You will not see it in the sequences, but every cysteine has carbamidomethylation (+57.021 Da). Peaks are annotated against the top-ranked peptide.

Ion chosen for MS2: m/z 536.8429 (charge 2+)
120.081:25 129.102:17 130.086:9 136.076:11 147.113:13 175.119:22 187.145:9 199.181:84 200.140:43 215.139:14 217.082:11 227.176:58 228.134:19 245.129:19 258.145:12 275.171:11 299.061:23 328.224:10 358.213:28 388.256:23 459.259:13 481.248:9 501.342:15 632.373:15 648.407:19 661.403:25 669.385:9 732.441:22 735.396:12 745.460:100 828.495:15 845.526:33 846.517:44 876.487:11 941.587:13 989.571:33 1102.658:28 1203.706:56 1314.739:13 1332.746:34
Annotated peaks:
147.11,y1 +K
275.17,y2 +Q
388.26,y3 +I
501.34,y4 +I
648.41,y5 +F
745.46,y6 +P
846.52,y7 +T
227.18,b2 +LL
328.22,b3 +T
129.10,y1-H2O
130.09,y1-NH3
258.15,y2-NH3
828.50,y7-H2O
941.59,y8-H2O
199.18,a2
187.15,int LT-CO
215.14,int LT
245.13,int PF
358.21,int PFI
459.26,int LTPF
120.08,immonium F
Leading candidate: LLTPFIIQK - secure, 99%
Modifications: none; Formula: C53H89N11O12; Monoisotopic mass: 1071.6692 Da; Mass error: +1.9 ppm; Backbone bonds with an ion: 7 of 8; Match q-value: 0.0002; Observed mass: 1071.671 Da

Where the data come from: Taxonomy: Trypanosoma brucei. Experimental condition: material: cells; time: bloodstream form. Proteolysis: trypsin. The measurements were made on Q Exactive. Note that fragments of known charge are reported as if singly charged.